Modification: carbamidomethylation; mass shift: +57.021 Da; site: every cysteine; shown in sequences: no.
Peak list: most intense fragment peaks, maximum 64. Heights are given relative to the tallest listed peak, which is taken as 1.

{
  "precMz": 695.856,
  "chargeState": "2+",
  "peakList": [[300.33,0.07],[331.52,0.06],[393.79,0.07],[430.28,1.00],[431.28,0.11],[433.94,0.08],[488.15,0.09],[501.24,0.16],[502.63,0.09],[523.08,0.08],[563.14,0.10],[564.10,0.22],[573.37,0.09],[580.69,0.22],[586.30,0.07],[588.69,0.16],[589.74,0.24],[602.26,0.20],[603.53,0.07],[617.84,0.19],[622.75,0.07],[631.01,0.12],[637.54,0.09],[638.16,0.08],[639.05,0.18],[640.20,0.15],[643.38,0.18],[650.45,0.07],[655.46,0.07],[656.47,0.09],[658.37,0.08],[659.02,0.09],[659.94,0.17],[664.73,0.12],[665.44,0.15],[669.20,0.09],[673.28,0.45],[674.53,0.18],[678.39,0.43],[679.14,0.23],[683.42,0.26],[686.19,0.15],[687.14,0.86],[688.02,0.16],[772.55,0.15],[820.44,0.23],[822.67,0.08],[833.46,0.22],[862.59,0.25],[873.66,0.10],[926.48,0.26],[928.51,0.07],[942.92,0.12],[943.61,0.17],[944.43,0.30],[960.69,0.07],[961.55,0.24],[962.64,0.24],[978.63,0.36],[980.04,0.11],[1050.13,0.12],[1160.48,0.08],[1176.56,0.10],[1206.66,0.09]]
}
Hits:
  VNQAGTFATAPGTR, 0.99
Formula: C59H95N19O20
Monoisotopic mass: 1389.7001 Da
Share of listed intensity explained: 38%
Bond coverage: 6 of 13
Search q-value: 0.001
Species: Serendipita vermifera
Measured neutral mass: 1389.697 Da
Matched peaks: 430.28 [y4], 687.14 [p-H2O++], 673.28 [y7], 978.63 [y10], 944.43 [b10-NH3], 961.55 [b10], 820.44 [y8], 602.26 [y6], 943.61 [b10-H2O], 501.24 [y5], 431.28 [y4 13C], 1160.48 [y12-NH3], 655.46 [y7-H2O], 960.69 [y10-H2O]

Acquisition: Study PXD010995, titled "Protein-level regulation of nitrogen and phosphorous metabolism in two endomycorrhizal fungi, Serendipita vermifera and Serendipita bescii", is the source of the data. The sample under study is from Serendipita vermifera MAFF 305830. Fungal material lysed in SDS buffer, proteins TCA-precipitated, denatured, reduced and trypsin-digested; peptides analysed by two-dimensional LC-MS/MS on an LTQ Orbitrap. Sample details: method: 2D LC-MS/MS, LTQ Orbitrap. For digestion, trypsin was used. Fragment tolerance: 0.5 m/z.